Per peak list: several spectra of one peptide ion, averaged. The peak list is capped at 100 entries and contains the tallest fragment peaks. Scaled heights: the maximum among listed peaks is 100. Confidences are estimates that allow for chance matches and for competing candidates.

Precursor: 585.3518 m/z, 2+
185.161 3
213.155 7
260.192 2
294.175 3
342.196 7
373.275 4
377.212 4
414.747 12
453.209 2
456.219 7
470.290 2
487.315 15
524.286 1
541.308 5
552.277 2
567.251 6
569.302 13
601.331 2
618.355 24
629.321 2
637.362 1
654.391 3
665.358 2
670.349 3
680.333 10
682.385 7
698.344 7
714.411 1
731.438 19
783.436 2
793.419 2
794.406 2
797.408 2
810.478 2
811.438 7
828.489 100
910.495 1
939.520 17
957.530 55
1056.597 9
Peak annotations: [(185.161, "a2"), (213.155, "b2"), (260.192, "y2"), (342.196, "b3"), (373.275, "y3"), (414.747, "y7²⁺"), (456.219, "int(PLMN)"), (470.290, "y4-NH3"), (487.315, "y4"), (569.302, "int(PLMNL)"), (601.331, "y5-NH3"), (618.355, "y5"), (665.358, "b6-H2O"), (682.385, "int(PLMNLL)"), (714.411, "y6-NH3"), (731.438, "y6"), (797.408, "b7"), (828.489, "y7"), (910.495, "b8"), (939.520, "y8-H2O"), (957.530, "y8"), (1056.597, "y9")]
Ranking: {"LVEPLMNLLK": "99%"}
Elemental formula: C54H96N12O14S; Explained intensity: 83%; Backbone bonds with an ion: 8 of 9

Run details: Taxon: Zea mays. The data were collected using CID fragmentation.